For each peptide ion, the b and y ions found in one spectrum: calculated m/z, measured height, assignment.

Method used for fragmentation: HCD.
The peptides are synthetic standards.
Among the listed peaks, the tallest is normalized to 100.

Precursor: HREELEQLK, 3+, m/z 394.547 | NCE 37
147.1128 52 y1
147.5873 11 b2(2+)
212.1086 15 b3(2+)
260.1969 14 y2
276.6299 100 b4(2+)
294.1673 22 b2
333.1719 55 b5(2+)
388.2554 1 y3
397.6932 67 b6(2+)
423.2099 11 b3
461.7225 10 b7(2+)
517.2980 3 y4
552.2525 85 b4
665.3365 48 b5
794.3792 73 b6
922.4377 12 b7

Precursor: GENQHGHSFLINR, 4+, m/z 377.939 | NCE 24
175.1190 20 y1
187.0713 14 b2
201.6266 3 y3(2+)
258.1686 3 y4(2+)
289.1619 76 y2
360.8614 4 y9(3+)
380.6597 4 b7(2+)
402.2459 100 y3
424.1757 20 b8(2+)
441.5619 44 y11(3+)
472.2591 15 y8(2+)
497.7099 25 b9(2+)
515.3300 61 y4
540.7885 16 y9(2+)
554.2520 16 b10(2+)
662.3984 11 y5
749.4304 10 y6
760.3121 3 b7

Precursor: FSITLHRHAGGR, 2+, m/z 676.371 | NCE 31
175.1190 74 y1
235.1077 26 b2
289.1619 13 y3
348.1918 10 b3
360.1990 30 y4
395.7126 25 y7(2+)
449.2395 20 b4
452.2546 10 y8(2+)
496.7749 13 b8(2+)
497.2579 100 y5
502.7785 18 y9(2+)
559.3205 13 y10(2+)
589.3149 25 b11(2+)
602.8365 24 y11(2+)
653.3590 17 y6
699.3824 15 b6
855.4835 25 b7
1177.6226 38 b11

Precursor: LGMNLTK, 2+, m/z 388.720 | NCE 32
147.1128 28 y1
171.1128 13 b2
248.1605 37 y2
361.2445 16 y3
416.1962 11 b4
475.2875 19 y4
606.3279 17 y5
663.3494 100 y6

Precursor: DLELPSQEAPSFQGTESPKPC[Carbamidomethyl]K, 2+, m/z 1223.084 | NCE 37
147.1128 2 y1
229.1183 100 b2
307.1435 14 y2
358.1609 71 b3
404.1962 71 y3
471.2449 6 b4
532.2912 8 y4
629.3439 28 y5
716.3760 19 y6
731.8534 3 y13(2+)
767.3719 2 y14(2+)
845.4186 5 y7
912.4309 2 b8
939.4385 1 y17(2+)
946.4662 4 y8
987.9649 2 y18(2+)
1003.4877 18 y9
1131.5463 5 y10
1278.6147 5 y11
1365.6467 3 y12
1462.6995 38 y13
1533.7366 11 y14
1662.7792 4 y15
1974.9226 4 y18

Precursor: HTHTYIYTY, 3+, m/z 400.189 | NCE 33
182.0812 100 y1
188.5900 2 b3(2+)
239.1139 12 b2
320.6455 7 b5(2+)
477.2205 8 b4
640.2838 13 b5
753.3679 6 b6

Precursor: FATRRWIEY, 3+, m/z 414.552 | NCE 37
182.0812 100 y1
219.1128 15 b2
316.6850 39 b5(2+)
409.7246 17 b6(2+)
466.2667 68 b7(2+)
512.2722 10 y7(2+)
530.7880 9 b8(2+)
547.7907 43 y8(2+)
632.3627 9 b5

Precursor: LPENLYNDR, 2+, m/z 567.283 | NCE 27
175.1190 4 y1
211.1441 5 b2
290.1459 1 y2
340.1867 3 b3
340.6718 1 y5(2+)
397.6932 1 y6(2+)
404.1888 4 y3
454.2296 4 b4
462.2145 1 y7(2+)
510.7409 100 y8(2+)
680.3362 5 y5
730.3770 1 b6
794.3792 11 y6
844.4199 1 b7
923.4218 12 y7
959.4469 1 b8
1020.4745 6 y8

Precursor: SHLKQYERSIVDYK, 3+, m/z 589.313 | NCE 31
147.1128 30 y1
225.0982 47 b2
310.1761 88 y2
338.1823 19 b3
466.2773 3 b4
565.2911 4 b9(2+)
621.8331 7 b10(2+)
650.8303 6 y10(2+)
671.3673 7 b11(2+)
714.8777 21 y11(2+)
728.8808 100 b12(2+)
771.4197 34 y12(2+)
810.4125 6 b13(2+)

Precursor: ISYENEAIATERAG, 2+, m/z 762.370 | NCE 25
201.1234 12 b2
303.1775 11 y3
364.1867 4 b3
432.2201 14 y4
493.2293 12 b4
516.2595 1 y10(2+)
533.2678 38 y5
580.7808 2 y11(2+)
604.3049 100 y6
607.2722 6 b5
662.3124 18 y12(2+)
689.3359 9 b12(2+)
705.8284 5 y13(2+)
717.3890 48 y7
724.8544 7 b13(2+)
736.3148 9 b6
788.4261 56 y8
807.3519 15 b7
917.4687 20 y9
920.4360 8 b8
991.4731 5 b9
1031.5116 35 y10
1092.5208 1 b10
1160.5542 20 y11
1221.5634 1 b11
1323.6176 11 y12
1410.6495 9 y13

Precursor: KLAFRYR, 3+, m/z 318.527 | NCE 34
175.1190 82 y1
242.1863 2 b2
247.6453 3 y3(2+)
321.1795 4 y4(2+)
338.1823 11 y2
356.6981 46 y5(2+)
413.2401 100 y6(2+)
460.2918 2 b4
494.2834 1 y3
641.3518 2 y4
712.3889 3 y5

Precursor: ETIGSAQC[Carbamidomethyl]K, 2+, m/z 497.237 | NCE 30
147.1128 9 y1
231.0975 12 b2
307.1435 17 y2
325.6500 1 y6(2+)
382.1920 11 y7(2+)
435.2020 5 y3
506.2391 20 y4
593.2712 22 y5
650.2927 100 y6
763.3767 30 y7
864.4244 1 y8

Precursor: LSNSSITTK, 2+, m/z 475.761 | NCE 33
147.1128 22 y1
201.1234 50 b2
248.1605 33 y2
315.1663 2 b3
318.6818 1 y6(2+)
349.2082 95 y3
375.7032 1 y7(2+)
402.1983 6 b4
462.2922 22 y4
489.2303 3 b5
549.3243 28 y5
636.3563 44 y6
750.3992 70 y7
837.4312 100 y8